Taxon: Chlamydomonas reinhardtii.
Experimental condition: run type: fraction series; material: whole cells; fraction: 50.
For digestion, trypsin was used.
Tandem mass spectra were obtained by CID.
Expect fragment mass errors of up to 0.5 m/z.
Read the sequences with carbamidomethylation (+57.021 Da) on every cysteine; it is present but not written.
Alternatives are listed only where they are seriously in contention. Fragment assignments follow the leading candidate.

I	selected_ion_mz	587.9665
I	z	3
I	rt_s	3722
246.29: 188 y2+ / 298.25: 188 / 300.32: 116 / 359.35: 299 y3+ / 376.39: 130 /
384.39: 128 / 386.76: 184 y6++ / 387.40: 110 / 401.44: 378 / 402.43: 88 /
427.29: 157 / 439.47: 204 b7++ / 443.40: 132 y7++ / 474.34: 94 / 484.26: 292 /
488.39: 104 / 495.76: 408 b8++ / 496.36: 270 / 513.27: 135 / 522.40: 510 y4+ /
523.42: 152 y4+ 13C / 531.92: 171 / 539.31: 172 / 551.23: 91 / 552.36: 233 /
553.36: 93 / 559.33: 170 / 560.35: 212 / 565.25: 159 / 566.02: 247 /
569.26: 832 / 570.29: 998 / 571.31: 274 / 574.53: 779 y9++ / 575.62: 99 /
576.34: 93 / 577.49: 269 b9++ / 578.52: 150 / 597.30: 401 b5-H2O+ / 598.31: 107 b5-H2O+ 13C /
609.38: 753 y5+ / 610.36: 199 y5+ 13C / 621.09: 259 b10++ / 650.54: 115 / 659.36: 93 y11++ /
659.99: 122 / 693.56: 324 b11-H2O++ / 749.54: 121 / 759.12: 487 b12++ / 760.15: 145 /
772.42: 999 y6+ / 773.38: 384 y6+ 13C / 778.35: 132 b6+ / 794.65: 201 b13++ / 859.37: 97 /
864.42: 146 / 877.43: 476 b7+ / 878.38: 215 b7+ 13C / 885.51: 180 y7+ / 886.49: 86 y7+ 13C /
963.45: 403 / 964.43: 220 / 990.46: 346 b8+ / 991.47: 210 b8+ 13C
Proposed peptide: EWEGIYVLYSYLAR
Certainty: confident, 99%
Precursor mass error: +0.2 ppm; Bond coverage: 10 of 13; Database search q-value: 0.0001; Source protein: Uncharacterized protein (CHLRE_12g520600v5, A8J5Y7); Protein's organism: Chlamydomonas reinhardtii; Observed mass: 1760.878 Da